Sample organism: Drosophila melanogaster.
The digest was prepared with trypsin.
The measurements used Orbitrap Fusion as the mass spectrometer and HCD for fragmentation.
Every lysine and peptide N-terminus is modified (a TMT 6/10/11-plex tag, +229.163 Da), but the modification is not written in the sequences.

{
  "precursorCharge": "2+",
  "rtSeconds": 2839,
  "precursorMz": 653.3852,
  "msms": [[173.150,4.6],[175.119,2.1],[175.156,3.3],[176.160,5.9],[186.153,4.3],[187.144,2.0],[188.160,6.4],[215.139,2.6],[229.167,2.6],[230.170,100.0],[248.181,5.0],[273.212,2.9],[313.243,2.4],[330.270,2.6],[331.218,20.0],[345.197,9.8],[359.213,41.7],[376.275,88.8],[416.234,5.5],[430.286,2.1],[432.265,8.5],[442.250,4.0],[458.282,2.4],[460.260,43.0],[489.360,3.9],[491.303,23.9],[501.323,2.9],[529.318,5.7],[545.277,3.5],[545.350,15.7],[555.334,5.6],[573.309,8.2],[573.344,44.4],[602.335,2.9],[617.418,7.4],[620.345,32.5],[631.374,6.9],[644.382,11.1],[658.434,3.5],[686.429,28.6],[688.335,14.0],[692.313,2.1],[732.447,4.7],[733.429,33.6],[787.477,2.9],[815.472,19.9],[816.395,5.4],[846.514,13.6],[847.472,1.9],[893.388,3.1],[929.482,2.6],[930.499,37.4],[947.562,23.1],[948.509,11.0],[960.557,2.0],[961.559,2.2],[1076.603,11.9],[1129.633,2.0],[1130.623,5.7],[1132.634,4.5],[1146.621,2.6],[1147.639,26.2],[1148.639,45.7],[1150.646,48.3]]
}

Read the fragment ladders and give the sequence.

Precursor: m/z 653.3852; charge: 2+; neutral mass: 1304.756 Da.

y series (read from the C-terminus; start 19.018, water plus a proton):
y1 376.275: +357.257 = K(+229.16)
y2 491.303: +115.028 = D
y3 620.345: +129.042 = E
y4 733.429: +113.084 = L/I
y5 846.514: +113.085 = L/I
y6 947.562: +101.048 = T
Between the last y ion and the whole peptide (MH+): 358.20 = E with the terminal +229.16

b series read N-terminus first; origin at a proton (1.007):
b1 359.213: +358.206 = E with the terminal +229.16
b2 460.260: +101.047 = T
b3 573.344: +113.084 = L/I
b4 686.429: +113.085 = L/I
b5 815.472: +129.043 = E
b6 930.499: +115.027 = D
Final b -> MH+ less water: 357.25 = K(+229.16)

ETIIEDK matches; calculated mass 1304.759 Da. The ladders do not distinguish L from I.

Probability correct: 99%
Annotation: 187.144 is internal TI-CO; 215.139 is internal TI; 230.170 is whole tag; 331.218 is a1; 359.213 is b1; 376.275 is y1; 432.265 is a2; 442.250 is b2-H2O; 460.260 is b2; 491.303 is y2; 545.350 is a3; 555.334 is b3-H2O; 573.344 is b3; 602.335 is y3-H2O; 620.345 is y3; 644.382 is precursor-H2O^2+; 658.434 is a4; 686.429 is b4; 733.429 is y4; 787.477 is a5; 815.472 is b5; 846.514 is y5; 930.499 is b6; 947.562 is y6